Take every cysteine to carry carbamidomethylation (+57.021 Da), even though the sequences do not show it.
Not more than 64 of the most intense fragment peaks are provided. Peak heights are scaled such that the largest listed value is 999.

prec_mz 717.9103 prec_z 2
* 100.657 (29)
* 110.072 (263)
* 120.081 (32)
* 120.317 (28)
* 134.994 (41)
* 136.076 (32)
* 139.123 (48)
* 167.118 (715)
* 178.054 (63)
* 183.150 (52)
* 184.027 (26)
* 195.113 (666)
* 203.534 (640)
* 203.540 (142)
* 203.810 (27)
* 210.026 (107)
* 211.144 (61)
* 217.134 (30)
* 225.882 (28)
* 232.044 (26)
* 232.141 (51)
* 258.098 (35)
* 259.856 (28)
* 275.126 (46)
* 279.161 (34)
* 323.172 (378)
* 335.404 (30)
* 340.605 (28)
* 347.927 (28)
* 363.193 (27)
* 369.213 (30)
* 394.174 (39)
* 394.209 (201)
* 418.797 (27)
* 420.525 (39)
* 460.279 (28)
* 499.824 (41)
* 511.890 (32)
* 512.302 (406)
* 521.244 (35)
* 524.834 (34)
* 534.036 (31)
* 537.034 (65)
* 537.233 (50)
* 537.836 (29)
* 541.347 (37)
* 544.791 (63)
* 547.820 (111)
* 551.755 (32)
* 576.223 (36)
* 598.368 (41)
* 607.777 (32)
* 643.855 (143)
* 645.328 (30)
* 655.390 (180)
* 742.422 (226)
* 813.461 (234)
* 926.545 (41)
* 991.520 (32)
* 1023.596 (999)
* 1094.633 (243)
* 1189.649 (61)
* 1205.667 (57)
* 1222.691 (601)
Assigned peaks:
y(2) +GR	232.14
y(5) +PVL	541.35
y(6) +G	598.37
y(7) +G	655.39
y(8) +S	742.42
y(9) +A	813.46
y(10) +L	926.55
y(11) +P	1023.60
y(11)^2+	512.30
y(12) +A	1094.63
y(12)^2+	547.82
y(13) +Q	1222.69
b(11)	991.52
y(13)-17	1205.67
b(2)-18	195.11
b(3)-18	323.17
b(4)-18	394.21
internal-PL-28	183.15
internal-PL	211.14
internal-PLAS	369.21
Candidates:
  [+42.0106]-GLQAPLASGGPVLGR - firm, 99%
Elemental formula: C63H107N19O19; Intensity explained: 58%; Backbone bonds with an ion: 11 of 14; Source protein: Protein naked cuticle homolog 1 (NKD1, Q969G9); Organism: Homo sapiens; Observed mass: 1433.806 Da; Order taken from the database: G1-L2, V12-L13, G14-R15

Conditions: Taxonomy: Homo sapiens. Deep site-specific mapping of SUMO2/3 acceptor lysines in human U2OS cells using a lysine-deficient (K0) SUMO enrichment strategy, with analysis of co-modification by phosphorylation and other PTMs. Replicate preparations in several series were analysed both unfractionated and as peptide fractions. Experimental condition: strain: U2OS; material: cells; method: Q Exactive HF; fraction: F5. The digesting enzyme was trypsin. MS2 fragmentation method: HCD.